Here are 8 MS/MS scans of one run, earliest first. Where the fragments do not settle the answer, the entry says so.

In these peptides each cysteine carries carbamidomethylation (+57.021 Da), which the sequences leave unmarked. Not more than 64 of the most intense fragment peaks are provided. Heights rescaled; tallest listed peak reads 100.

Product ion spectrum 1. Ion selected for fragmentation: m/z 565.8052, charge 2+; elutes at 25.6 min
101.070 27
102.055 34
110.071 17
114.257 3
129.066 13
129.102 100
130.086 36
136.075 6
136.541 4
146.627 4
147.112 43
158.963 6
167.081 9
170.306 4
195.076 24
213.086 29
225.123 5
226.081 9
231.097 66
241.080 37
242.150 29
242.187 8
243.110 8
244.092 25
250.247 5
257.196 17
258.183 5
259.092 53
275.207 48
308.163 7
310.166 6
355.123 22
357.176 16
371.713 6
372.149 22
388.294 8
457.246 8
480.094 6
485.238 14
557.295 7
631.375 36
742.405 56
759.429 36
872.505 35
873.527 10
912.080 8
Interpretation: EEIQNEIKK
Probability correct: 99%
Annotation: 147.11: y1; 275.21: y2; 388.29: y3; 631.38: y5; 759.43: y6; 259.09: b2; 129.10: y1-18; 130.09: y1-17; 257.20: y2-18; 258.18: y2-17; 742.41: y6-17; 241.08: b2-18; 102.06: a1; 231.10: a2; 557.30: parent-17(2+); 226.08: int(NE-18); 242.15: int(IQ); 242.19: int(IK); 243.11: int(QN); 244.09: int(NE); 357.18: int(NEI); 372.15: int(QNE); 101.07: immonium Q

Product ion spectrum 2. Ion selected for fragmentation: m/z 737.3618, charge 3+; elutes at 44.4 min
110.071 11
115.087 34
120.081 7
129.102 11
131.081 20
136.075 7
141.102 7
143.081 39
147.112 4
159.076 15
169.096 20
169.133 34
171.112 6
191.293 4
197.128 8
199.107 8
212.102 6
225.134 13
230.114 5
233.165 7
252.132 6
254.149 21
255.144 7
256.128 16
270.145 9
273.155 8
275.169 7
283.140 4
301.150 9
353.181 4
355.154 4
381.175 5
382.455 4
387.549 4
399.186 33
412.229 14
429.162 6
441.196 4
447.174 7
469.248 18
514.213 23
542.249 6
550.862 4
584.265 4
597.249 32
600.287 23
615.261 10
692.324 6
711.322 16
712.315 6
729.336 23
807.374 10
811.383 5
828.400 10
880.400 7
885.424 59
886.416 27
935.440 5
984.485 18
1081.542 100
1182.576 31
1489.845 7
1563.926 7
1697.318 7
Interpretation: AAGTPATEDTITPVGVEMGHGAK
Probability correct: 99%
Annotation: 147.11: y1; 275.17: y3; 412.23: y4; 600.29: y6; 729.34: y7; 828.40: y8; 885.42: y9; 984.49: y10; 1081.54: y11; 1182.58: y12; 143.08: b2; 301.15: b4; 469.25: b6; 129.10: y1-18; 711.32: y7-18; 712.32: y7-17; 811.38: y8-17; 283.14: b4-18; 115.09: a2; 273.16: a4; 131.08: int(GT-28); 141.10: int(PA-28); 159.08: int(GT); 169.10: int(PA); 169.13: int(PV-28); 171.11: int(TP-28); 197.13: int(PV); 199.11: int(TP); 212.10: int(AGT-18); 230.11: int(AGT); 252.13: int(TPA-18); 254.15: int(PVG); 256.13: int(GTP); 270.15: int(TPA); 399.19: int(PATE); 447.17: int(TEDT); 514.21: int(PATED); 615.26: int(PATEDT); 110.07: immonium H

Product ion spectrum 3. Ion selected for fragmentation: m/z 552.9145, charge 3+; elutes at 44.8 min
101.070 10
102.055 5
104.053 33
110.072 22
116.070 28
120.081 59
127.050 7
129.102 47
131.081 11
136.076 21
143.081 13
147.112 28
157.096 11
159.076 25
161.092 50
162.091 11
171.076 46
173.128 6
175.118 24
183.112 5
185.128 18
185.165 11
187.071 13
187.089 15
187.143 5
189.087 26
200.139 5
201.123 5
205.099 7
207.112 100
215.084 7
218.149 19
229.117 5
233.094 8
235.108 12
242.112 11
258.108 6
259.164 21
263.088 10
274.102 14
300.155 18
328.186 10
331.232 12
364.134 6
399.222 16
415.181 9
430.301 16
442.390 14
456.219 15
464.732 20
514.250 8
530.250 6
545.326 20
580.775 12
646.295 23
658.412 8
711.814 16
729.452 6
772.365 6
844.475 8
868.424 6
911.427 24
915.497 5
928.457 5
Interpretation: SFMMTMPEEQNRR
Probability correct: 99%
Annotation: 175.12: y1; 928.46: y7; 464.73: y7(2+); 530.25: y8(2+); 580.78: y9(2+); 646.30: y10(2+); 711.81: y11(2+); 235.11: b2; 911.43: y7-17; 456.22: y7-17(2+); 207.11: a2; 364.13: int(MMT); 101.07: immonium Q; 102.06: immonium E; 104.05: immonium M; 120.08: immonium F

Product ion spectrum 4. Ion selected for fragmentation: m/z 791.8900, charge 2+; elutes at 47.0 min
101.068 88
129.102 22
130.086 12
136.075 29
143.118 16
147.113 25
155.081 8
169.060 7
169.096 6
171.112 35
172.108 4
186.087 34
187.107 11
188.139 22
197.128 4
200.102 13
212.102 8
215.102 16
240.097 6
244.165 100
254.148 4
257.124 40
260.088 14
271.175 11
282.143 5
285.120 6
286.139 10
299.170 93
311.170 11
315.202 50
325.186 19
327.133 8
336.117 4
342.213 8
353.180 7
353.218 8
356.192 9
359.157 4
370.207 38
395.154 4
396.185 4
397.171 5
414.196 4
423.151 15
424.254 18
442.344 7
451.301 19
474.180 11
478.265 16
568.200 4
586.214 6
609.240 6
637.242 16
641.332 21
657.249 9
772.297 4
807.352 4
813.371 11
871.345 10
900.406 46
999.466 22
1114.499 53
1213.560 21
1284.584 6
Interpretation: LGQAVDVSGDYYAPK
Probability correct: 99%
Annotation: 147.11: y1; 244.17: y2; 315.20: y3; 478.27: y4; 641.33: y5; 813.37: y7; 900.41: y8; 999.47: y9; 1114.50: y10; 1213.56: y11; 171.11: b2; 299.17: b3; 370.21: b4; 129.10: y1-18; 130.09: y1-17; 282.14: b3-17; 353.18: b4-17; 143.12: a2; 271.18: a3; 342.21: a4; 169.10: int(AP); 172.11: int(QA-28); 186.09: int(GQ); 187.11: int(VS); 200.10: int(QA); 215.10: int(VD); 257.12: int(GQA); 260.09: int(SGD); 286.14: int(AVD); 327.13: int(YY); 336.12: int(GDY); 356.19: int(GQAV); 359.16: int(DVSG); 414.20: int(QAVD); 423.15: int(SGDY); 136.08: immonium Y

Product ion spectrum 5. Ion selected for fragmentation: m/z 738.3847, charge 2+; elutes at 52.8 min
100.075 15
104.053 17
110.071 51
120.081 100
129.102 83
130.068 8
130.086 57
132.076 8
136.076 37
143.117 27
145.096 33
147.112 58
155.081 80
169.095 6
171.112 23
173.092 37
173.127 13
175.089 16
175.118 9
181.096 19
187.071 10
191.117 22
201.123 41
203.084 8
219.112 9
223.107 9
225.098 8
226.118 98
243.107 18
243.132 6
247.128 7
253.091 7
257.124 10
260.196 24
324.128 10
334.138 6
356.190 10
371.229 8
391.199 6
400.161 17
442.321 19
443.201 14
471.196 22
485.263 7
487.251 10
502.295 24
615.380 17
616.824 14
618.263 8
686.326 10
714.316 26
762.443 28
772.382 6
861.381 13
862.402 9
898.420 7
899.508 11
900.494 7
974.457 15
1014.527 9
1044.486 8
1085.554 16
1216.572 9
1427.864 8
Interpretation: ATAFADHFINQLK
Probability correct: 99%
Annotation: 147.11: y1; 260.20: y2; 502.30: y4; 615.38: y5; 762.44: y6; 899.51: y7; 1014.53: y8; 1085.55: y9; 616.82: y10(2+); 173.09: b2; 391.20: b4; 714.32: b7; 861.38: b8; 974.46: b9; 1216.57: b11; 129.10: y1-18; 130.09: y1-17; 371.23: y3-17; 485.26: y4-17; 155.08: b2-18; 226.12: b3-18; 145.10: a2; 686.33: a7; 187.07: int(AD); 191.12: int(AF-28); 219.11: int(AF); 225.10: int(DH-28); 243.11: int(NQ); 253.09: int(DH); 324.13: int(ADH); 334.14: int(FAD); 356.19: int(INQ); 400.16: int(DHF); 471.20: int(FADH); 110.07: immonium H; 120.08: immonium F

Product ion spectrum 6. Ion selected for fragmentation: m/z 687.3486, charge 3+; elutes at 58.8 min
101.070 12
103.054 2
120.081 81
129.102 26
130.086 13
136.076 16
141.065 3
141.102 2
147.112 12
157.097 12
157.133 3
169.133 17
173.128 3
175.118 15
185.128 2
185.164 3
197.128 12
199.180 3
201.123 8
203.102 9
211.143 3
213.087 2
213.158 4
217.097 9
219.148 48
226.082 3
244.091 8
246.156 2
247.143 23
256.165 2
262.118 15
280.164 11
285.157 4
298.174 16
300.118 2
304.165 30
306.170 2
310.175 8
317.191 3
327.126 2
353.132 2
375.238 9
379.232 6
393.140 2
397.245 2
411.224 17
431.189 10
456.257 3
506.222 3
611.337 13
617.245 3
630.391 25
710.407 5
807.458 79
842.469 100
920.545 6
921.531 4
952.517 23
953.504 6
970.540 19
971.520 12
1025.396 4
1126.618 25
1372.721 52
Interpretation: FNYGTNTNEVIPVTVTYK
Probability correct: 90%
Annotation: 147.11: y1; 310.18: y2; 411.22: y3; 611.34: y5; 306.17: y5(2+); 710.41: y6; 807.46: y7; 920.55: y8; 262.12: b2; 129.10: y1-18; 130.09: y1-17; 280.16: int(PVT-18); 298.17: int(PVT); 397.25: int(PVTV); 431.19: int(TNTN); 120.08: immonium F; 136.08: immonium Y
Likely interfering peptide: FVGVQPDSLLAAR, 2+, precursor 686.88. Ions: 175.12: y1; 246.16: y2; 247.14: b2; 304.17: b3; 317.19: y3; 630.39: y6; 842.47: y8; 1126.62: y11

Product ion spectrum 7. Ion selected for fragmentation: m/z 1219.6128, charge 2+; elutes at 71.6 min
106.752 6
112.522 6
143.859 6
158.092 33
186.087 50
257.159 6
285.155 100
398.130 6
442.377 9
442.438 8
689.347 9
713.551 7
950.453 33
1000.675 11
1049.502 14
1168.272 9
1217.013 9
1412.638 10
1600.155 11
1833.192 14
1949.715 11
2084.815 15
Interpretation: NAVITQNGDIYSIVFNNDDVVK
Probability correct: 60%
Other candidates: something unlisted 40%
Annotation: 689.35: y6; 950.45: y8; 186.09: b2; 285.16: b3; 158.09: a2; 257.16: a3

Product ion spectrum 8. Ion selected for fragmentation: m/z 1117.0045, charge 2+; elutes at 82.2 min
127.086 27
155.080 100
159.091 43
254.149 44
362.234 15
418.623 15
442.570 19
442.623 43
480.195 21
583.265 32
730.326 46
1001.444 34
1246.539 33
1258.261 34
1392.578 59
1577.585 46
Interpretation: GPVWSNSLFEDAAEFGYGMR
Probability correct: 90%
Annotation: 583.27: y5; 730.33: y6; 1001.44: y9; 1392.58: y12; 155.08: b2; 254.15: b3; 127.09: a2; 159.09: immonium W

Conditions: The peptides come from proteins digested with trypsin. Data acquired on Q Exactive.